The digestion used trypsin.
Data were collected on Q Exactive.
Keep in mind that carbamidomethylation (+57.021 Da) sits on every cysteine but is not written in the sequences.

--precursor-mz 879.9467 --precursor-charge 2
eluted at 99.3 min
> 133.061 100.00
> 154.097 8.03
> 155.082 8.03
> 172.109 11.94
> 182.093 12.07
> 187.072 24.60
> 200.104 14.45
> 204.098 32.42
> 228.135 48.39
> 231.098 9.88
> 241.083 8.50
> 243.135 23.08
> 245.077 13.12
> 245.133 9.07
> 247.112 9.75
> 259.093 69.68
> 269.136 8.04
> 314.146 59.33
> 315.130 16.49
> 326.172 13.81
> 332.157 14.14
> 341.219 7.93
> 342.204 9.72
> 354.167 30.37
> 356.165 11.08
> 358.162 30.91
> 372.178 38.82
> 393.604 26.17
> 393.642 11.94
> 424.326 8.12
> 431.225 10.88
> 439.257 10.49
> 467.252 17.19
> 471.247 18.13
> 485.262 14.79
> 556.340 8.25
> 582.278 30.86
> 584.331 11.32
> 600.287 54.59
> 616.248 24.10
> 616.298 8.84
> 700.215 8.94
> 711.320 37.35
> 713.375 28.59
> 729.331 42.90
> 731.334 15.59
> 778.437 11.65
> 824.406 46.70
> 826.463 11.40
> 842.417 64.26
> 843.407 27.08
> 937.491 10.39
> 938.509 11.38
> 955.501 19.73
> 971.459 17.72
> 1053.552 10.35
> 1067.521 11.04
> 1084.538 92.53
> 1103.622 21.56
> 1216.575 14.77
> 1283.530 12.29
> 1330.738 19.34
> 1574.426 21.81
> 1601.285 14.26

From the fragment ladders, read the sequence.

The precursor sits at m/z 879.9467 with charge 2+, so the neutral mass is 1757.879 Da.

y-ion series, C-terminus onward, starting at 19.018 (water plus a proton):
y1 133.061: +114.043 = N
y2 204.098: +71.037 = A
y3 332.157: +128.059 = Q
y4 431.225: +99.068 = V
Whole peptide (MH+) minus the last y ion: 1327.66 = an unread stretch

b ladder (N-terminus first), start = proton (1.007):
b2 259.093: +258.086 = possibly E + E
b3 372.178: +113.085 = L/I
b4 485.262: +113.084 = L/I
b5 600.287: +115.025 = D
b6 729.331: +129.044 = E
b7 842.417: +113.086 = L/I
b8 955.501: +113.084 = L/I
b9 1084.538: +129.037 = E

From b 1084.538, y 431.225 and the neutral mass: 244.13 = a gap (could be F + P, or L/I + M, in either order)

What the steps support is [258.086 Da]LLDELLE[244.13 Da]VQAN; they leave the rest open. Any L could be I.

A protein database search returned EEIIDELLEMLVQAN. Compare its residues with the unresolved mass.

The gap of 258.086 is EE, calculated 258.085.
The gap of 244.13 is ML, calculated 244.125.
The whole peptide comes to 1757.876 Da, against 1757.879 measured.

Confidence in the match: very high
Fragment assignments: 133.061 is y1; 172.109 is int(QA-CO); 187.072 is y2-NH3; 200.104 is int(QA); 204.098 is y2; 228.135 is int(VQ); 231.098 is a2; 241.083 is b2-H2O; 243.135 is int(EI); 245.077 is int(DE); 245.133 is int(ML); 259.093 is b2; 314.146 is y3-H2O; 315.130 is y3-NH3; 332.157 is y3; 341.219 is int(LVQ); 342.204 is int(IID); 354.167 is b3-H2O; 358.162 is int(IDE); 372.178 is b3; 431.225 is y4; 467.252 is b4-H2O; 471.247 is int(EIID); 485.262 is b4; 582.278 is b5-H2O; 600.287 is b5; 711.320 is b6-H2O; 729.331 is b6; 824.406 is b7-H2O; 842.417 is b7; 937.491 is b8-H2O; 955.501 is b8; 1084.538 is b9